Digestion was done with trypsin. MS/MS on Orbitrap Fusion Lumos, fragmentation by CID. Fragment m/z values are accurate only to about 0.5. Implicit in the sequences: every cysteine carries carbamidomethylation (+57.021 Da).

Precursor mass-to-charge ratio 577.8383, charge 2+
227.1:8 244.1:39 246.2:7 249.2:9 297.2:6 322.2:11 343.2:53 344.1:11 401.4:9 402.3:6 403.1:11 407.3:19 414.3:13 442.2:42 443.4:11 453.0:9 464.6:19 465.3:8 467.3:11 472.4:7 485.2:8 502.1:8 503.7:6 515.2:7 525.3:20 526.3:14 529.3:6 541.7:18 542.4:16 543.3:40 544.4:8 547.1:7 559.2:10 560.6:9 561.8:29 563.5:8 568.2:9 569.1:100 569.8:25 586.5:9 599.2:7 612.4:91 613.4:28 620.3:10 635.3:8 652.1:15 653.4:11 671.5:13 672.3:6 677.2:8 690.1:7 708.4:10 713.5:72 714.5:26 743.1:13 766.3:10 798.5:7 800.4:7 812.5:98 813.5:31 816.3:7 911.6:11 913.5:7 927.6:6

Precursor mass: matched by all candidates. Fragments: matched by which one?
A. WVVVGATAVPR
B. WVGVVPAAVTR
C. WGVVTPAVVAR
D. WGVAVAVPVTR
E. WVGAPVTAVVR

The answer is WGVVTPAVVAR, option C. For the b and y ions, the match counts are 7 for A, 6 for B, 11 for C, 8 for D and 4 for E.

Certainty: very strong
Matched peaks: 244.1 [b2], 246.2 [y2], 343.2 [b3], 414.3 [a4], 442.2 [b4], 443.4 [b4 isotope], 525.3 [b5-H2O], 543.3 [b5], 544.4 [b5 isotope], 569.1 [prec-H2O++], 612.4 [y6], 613.4 [y6 isotope], 713.5 [y7], 714.5 [y7 isotope], 812.5 [y8], 813.5 [y8 isotope], 911.6 [y9]